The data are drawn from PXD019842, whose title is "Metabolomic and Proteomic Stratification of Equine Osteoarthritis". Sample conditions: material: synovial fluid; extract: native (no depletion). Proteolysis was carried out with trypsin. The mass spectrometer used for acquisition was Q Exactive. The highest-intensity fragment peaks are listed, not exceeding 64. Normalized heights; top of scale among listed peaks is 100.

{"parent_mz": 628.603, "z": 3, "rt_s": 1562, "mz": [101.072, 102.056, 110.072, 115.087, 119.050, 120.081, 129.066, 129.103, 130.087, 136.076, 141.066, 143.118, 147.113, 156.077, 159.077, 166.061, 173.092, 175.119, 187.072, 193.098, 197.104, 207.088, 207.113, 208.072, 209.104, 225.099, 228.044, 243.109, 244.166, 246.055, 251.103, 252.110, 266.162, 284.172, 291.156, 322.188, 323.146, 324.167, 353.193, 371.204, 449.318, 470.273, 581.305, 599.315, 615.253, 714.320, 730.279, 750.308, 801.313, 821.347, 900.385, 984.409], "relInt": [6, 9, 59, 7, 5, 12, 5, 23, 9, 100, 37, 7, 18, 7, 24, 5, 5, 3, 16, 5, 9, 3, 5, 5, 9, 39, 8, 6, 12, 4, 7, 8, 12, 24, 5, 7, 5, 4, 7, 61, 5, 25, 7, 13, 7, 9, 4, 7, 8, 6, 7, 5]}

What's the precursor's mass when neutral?
Result 1882.787 Da; calc: (m/z − 1.00728) × 3.

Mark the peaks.
| m/z | ion |
|---|---|
| 147.113 | y1 +K |
| 284.172 | y2 +H |
| 371.204 | y3 +S |
| 470.273 | y4 +V |
| 599.315 | y5 +E |
| 750.308 | y6 +C(+47.98) |
| 821.347 | y7 +A |
| 984.409 | y8 +Y |
| 187.072 | b2 +AD |
| 801.313 | b7 |
| 900.385 | b8 +V |
| 129.103 | y1-H2O |
| 130.087 | y1-NH3 |
| 266.162 | y2-H2O |
| 353.193 | y3-H2O |
| 581.305 | y5-H2O |
| 291.156 | y5-H2O 2+ |
| 159.077 | a2 |
| 197.104 | internal-SH-CO |
| 207.088 | internal-SH-H2O |
| 209.104 | internal-AH |
| 225.099 | internal-SH |
| 252.110 | internal-HN |
| 323.146 | internal-AHN |
| 324.167 | internal-VSH |
| 102.056 | imm E |
| 110.072 | imm H |
| 136.076 | imm Y |

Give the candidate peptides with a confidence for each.
ADYEAHNVYAC(+47.98)EVSHK (strong)

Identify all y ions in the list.
y1, y2, y3, y4, y5, y6, y7 and y8.

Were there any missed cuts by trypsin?
No, none.